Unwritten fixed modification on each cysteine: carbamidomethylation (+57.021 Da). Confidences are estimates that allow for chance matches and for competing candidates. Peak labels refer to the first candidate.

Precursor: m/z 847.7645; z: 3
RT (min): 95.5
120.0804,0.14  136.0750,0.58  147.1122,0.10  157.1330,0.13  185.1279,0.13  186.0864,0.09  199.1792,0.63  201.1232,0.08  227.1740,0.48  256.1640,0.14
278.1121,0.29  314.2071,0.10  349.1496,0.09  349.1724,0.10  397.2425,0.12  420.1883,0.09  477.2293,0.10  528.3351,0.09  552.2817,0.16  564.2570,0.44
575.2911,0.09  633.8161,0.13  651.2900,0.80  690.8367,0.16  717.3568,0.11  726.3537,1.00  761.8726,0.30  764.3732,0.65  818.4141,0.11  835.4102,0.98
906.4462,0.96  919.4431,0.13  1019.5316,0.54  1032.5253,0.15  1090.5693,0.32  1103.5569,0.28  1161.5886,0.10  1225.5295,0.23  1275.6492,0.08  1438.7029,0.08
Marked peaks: 147.1122: y1, 349.1724: y3, 477.2293: y4, 564.2570: y5, 651.2900: y6, 764.3732: y7, 835.4102: y8, 906.4462: y9, 1019.5316: y10, 1090.5693: y11, 1275.6492: y13, 1438.7029: y14, 227.1740: b2, 314.2071: b3, 528.3351: b5, 919.4431: b8, 1032.5253: b9, 1103.5569: b10, 397.2425: b4-H2O, 199.1792: a2, 157.1330: int(LA-CO), 185.1279: int(LA), 186.0864: int(NA), 201.1232: int(IS), 256.1640: int(AAL), 278.1121: int(YN), 349.1496: int(AYN), 420.1883: int(AYNA), 136.0750: imm Y
Peptide candidates:
  IISTLDEM[Oxidation]LAYNAALAALSSQSDK: high
Mods: oxidation on M8; Chemical formula: C109H181N27O40S; Error: +1.4 ppm; Share of listed intensity explained: 78%; Bonds covered: 17 of 23; Source protein: Uncharacterized protein (AXG93_1712s1150, A0A176VYW6); Location: 382-405; Taxon: Marchantia polymorpha; Neutral mass: 2540.272 Da; Order not shown by the fragments: T4-L5, D6-M8, N12-A13, S22-D23

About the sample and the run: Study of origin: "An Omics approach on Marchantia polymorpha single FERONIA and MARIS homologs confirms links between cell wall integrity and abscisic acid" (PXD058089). Sampled organism(s): Marchantia polymorpha. The sample: run type: fraction series; material: thallus with rhizoids; pooled conditions: Tak-1, Tak-2, Mpfer-1, Mpmri-1; extract: strong cation exchange fractionation; fraction: SCX fraction 7. Cleaved with trypsin. MS/MS on Q Exactive Plus, fragmentation by HCD.